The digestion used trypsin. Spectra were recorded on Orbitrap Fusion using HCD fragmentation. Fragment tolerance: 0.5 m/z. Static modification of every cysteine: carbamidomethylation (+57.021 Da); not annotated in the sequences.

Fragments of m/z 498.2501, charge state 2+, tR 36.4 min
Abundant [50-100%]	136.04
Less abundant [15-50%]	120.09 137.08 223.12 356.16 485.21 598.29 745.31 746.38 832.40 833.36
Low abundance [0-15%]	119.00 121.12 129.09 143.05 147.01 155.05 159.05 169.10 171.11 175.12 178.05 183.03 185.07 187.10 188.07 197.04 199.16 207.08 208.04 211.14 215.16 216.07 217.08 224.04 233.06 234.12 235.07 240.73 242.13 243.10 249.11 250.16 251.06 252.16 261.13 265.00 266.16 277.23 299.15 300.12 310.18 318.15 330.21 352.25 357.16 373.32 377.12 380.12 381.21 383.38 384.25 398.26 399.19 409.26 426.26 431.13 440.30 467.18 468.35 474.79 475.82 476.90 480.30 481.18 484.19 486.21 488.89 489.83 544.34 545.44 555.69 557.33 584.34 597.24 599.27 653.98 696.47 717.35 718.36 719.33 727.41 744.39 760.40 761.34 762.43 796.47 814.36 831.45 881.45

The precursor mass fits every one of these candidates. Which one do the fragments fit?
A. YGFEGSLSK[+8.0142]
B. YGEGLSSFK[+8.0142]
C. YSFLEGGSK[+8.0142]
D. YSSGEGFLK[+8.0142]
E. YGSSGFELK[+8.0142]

C

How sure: 0.99
Fragment assignments: y_1 at 155.05; y_2 at 242.13; y_3 at 299.15; y_4 at 356.16; y_5 at 485.21; y_6 at 598.29; y_7 at 745.31; y_8 at 832.40; b_2 at 251.06; y_5-H2O at 467.18; y_7-H2O at 727.41; y_8-H2O at 814.36; b_2-H2O at 233.06; b_3-H2O at 380.12; a_2 at 223.12; imm F at 120.09; y_4 13C at 357.16; y_5-H2O 13C at 468.35; y_5 13C at 486.21; y_6 13C at 599.27; y_7 13C at 746.38; y_8 13C at 833.36